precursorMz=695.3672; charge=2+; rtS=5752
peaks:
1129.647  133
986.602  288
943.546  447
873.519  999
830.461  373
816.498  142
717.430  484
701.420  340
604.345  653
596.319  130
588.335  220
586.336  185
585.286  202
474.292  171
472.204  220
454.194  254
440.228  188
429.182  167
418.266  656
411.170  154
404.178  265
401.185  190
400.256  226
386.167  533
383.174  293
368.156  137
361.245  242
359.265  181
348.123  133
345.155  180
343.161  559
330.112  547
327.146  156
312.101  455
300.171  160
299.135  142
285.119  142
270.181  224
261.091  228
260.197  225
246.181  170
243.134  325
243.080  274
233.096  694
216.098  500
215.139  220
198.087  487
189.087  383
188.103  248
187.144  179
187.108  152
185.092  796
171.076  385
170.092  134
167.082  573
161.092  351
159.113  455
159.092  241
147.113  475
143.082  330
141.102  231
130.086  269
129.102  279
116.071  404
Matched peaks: y1-H2O 129.102, y1-NH3 130.086, y1 147.113, a2 233.096, b2-H2O 243.080, y2 246.181, b2 261.091, b3-H2O 330.112, int. LND 343.161, b3 348.123, y3 359.265, b4-H2O 429.182, int. ELND 472.204, y4 474.292, y5 588.335, y6 701.420, y7 830.461, y8 943.546, y10 1129.647
Proposed sequence: EMSVLELNDLVK 99%
Modifications: none
Elemental formula: C60H104N14O21S
Share of listed intensity explained: 29%
Backbone bonds with an ion: 10 of 11
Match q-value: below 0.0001
Source protein: Large ribosomal subunit protein bL12 (rplL, P66061)
Protein positions: 13-24
Precursor neutral mass: 1388.720 Da

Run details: Organism of origin: Staphylococcus aureus. Recorded for this sample: strain: SA191REV (sequence type 239); material: cells; medium: LB. Digestion of the proteins employed trypsin. What were the spectra measured on? Q Exactive HF.